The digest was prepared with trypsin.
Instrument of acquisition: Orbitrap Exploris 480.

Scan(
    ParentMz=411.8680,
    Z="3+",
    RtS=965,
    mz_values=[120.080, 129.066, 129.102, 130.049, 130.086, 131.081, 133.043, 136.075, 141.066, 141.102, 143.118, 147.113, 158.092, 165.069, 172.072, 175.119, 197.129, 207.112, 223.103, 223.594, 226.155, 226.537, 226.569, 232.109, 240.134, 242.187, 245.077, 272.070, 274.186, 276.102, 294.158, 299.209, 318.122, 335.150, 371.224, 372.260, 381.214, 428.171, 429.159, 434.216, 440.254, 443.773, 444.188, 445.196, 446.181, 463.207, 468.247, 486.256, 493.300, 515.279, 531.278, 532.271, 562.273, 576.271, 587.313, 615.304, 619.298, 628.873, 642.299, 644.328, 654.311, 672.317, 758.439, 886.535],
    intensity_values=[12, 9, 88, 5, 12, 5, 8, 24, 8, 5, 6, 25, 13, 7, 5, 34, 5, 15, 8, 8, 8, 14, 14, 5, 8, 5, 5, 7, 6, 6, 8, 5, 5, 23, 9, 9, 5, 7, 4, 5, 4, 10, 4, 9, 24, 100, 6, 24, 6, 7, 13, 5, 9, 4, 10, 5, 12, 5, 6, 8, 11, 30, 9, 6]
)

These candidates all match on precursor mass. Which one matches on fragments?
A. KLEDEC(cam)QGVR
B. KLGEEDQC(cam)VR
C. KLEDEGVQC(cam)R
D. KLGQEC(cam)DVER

Option C: KLEDEGVQC(cam)R. Match counts for b and y ions: 7 for A, 7 for B, 11 for C and 3 for D.

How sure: 99%
Identified fragments:
m/z 133.04: Imm-C(cam)
m/z 158.09: y1-NH3
m/z 175.12: y1
m/z 223.59: y3-NH3²⁺
m/z 232.11: y3²⁺
m/z 242.19: b2
m/z 245.08: internal ED
m/z 318.12: y2-NH3
m/z 335.15: y2
m/z 371.22: b3
m/z 445.20: y3-H2O
m/z 446.18: y3-NH3
m/z 463.21: y3
m/z 468.25: b4-H2O
m/z 486.26: b4
m/z 562.27: y4
m/z 615.30: b5
m/z 619.30: y5
m/z 644.33: a6
m/z 654.31: b6-H2O
m/z 672.32: b6